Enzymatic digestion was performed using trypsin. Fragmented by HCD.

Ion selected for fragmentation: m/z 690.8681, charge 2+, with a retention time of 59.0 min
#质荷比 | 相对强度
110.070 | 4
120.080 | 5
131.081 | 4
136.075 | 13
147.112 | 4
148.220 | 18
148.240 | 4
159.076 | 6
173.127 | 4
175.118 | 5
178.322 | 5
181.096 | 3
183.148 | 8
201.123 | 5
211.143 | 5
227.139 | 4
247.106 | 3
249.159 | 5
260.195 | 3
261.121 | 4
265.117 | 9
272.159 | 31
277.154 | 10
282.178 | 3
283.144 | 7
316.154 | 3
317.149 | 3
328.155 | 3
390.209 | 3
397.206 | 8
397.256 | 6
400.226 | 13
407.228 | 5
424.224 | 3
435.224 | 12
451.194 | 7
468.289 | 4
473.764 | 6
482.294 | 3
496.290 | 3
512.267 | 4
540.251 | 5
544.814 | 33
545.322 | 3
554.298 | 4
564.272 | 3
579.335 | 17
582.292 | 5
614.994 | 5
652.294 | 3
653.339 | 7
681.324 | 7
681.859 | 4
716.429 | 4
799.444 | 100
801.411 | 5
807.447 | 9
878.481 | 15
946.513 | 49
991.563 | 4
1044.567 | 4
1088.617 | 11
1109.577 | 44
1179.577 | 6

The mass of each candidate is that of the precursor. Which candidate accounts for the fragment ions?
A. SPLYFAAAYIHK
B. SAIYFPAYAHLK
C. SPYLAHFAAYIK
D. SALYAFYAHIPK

Option B. The counts of b and y ions that match are 2 for A, 13 for B, 2 for C and 8 for D.

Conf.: secure, 99%
Marked peaks:
y1: 147.112
y2: 260.195
y3: 397.256
y4: 468.289
y7: 799.444
y7^2+: 400.226
y8: 946.513
y8^2+: 473.764
y9: 1109.577
b2: 159.076
b3: 272.159
b4: 435.224
b5: 582.292
a2: 131.081
a4: 407.228
a5: 554.298
p-H2O^2+: 681.859
internal IY-CO: 249.159
internal IY: 277.154
internal IYF: 424.224
internal PAYAHL: 653.339
immonium H: 110.070
immonium F: 120.080
immonium Y: 136.075